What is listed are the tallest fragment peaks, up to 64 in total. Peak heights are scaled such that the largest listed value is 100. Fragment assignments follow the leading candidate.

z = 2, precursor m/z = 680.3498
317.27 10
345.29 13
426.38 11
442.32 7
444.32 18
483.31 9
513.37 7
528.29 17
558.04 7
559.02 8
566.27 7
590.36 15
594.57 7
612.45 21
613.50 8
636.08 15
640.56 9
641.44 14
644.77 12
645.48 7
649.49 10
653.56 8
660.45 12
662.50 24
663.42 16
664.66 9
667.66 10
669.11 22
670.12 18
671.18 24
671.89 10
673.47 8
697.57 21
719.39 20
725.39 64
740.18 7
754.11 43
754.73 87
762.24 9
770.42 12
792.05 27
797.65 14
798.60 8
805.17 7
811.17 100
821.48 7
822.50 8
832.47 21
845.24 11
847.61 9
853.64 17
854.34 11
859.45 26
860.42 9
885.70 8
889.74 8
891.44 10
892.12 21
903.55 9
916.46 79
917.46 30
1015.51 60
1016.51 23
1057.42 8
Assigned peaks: 590.36 -> y4; 719.39 -> y5; 832.47 -> y6; 903.55 -> y7; 566.27 -> y9 2+; 528.29 -> b5; 641.44 -> b6; 770.42 -> b7; 1057.42 -> b9; 916.46 -> a8
Candidate peptides:
1) DLDLALEC(pam)LQR: tentative, 40%

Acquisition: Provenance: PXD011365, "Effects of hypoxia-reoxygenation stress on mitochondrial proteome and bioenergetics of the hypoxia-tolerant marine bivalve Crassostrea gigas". Sample source (organism): Magallana gigas. Sample details: material: gill mitochondria; extract: phosphoprotein-enriched mitochondrial proteins. The digest was prepared with trypsin. The fragmentation method was CID. Fragment tolerance: 0.5 m/z.